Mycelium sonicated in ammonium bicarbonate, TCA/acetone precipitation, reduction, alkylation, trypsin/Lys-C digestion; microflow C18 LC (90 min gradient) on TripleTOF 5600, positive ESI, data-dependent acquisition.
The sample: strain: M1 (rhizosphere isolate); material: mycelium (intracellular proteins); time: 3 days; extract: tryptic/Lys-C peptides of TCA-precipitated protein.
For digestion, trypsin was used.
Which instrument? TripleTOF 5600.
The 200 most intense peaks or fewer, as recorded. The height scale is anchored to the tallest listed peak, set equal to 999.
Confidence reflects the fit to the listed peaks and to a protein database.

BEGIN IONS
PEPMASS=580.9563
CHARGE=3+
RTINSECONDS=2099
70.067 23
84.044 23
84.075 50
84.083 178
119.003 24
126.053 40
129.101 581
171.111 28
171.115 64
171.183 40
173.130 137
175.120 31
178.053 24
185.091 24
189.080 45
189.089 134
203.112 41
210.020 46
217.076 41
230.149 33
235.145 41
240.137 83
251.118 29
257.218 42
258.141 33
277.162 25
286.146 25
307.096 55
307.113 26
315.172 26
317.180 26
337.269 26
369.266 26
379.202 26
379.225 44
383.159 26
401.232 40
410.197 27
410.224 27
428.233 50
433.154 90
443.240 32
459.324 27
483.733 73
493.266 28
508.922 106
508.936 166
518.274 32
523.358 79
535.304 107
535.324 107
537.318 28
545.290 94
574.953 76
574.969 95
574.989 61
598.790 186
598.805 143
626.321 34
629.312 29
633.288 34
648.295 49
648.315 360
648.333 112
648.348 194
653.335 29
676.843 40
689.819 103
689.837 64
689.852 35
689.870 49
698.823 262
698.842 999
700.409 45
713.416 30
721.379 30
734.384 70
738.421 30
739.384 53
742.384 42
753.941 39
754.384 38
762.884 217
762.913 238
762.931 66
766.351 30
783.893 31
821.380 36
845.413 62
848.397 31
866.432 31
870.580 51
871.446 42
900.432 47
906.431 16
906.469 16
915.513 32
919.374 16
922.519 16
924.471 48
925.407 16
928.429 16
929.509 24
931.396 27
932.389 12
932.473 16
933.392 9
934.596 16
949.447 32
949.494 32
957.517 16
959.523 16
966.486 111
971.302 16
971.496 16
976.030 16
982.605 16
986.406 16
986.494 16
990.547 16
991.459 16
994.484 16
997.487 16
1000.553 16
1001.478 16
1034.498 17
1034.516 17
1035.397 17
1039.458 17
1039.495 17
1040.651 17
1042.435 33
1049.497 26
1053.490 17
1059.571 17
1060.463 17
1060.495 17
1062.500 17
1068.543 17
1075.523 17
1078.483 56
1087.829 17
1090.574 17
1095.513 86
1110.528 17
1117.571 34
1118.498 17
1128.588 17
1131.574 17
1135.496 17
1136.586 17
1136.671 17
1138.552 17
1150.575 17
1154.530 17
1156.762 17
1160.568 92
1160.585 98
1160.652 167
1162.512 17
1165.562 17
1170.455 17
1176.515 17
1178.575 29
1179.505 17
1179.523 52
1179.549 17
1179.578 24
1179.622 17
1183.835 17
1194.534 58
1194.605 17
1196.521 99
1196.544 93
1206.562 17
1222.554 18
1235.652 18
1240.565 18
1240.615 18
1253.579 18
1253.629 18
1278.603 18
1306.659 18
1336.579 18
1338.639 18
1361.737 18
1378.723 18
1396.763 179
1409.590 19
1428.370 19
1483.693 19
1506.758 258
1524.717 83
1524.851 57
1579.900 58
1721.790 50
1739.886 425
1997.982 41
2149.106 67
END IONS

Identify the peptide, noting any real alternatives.
SEKTVTETNTDRGFR [99%]

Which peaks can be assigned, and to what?
84.044 imm. E-H2O | 175.120 y1 | 189.089 a2 | 317.180 a3 | 379.202 y3 | 483.733 y8²⁺ | 518.274 y4-NH3 | 535.304 y4 | 545.290 b5 | 574.953 prec-H2O³⁺ | 598.790 y10²⁺ | 629.312 b6-NH3 | 648.315 y11²⁺ | 689.837 y12-H2O²⁺ | 698.842 y12²⁺ | 754.384 y13-NH3²⁺ | 762.884 y13²⁺ | 848.397 y7-NH3 | 949.447 y8-NH3 | 966.486 y8 | 1078.483 y9-NH3 | 1095.513 y9 | 1178.575 y10-H2O | 1179.523 y10-NH3 | 1196.544 y10 | 1206.562 b11 | 1278.603 y11-NH3 | 1506.758 y13-H2O

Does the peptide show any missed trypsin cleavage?
2, after K3 and R12.

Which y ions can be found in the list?
y1, y3, y4, y8, y9, y10, y11, y12 and y13.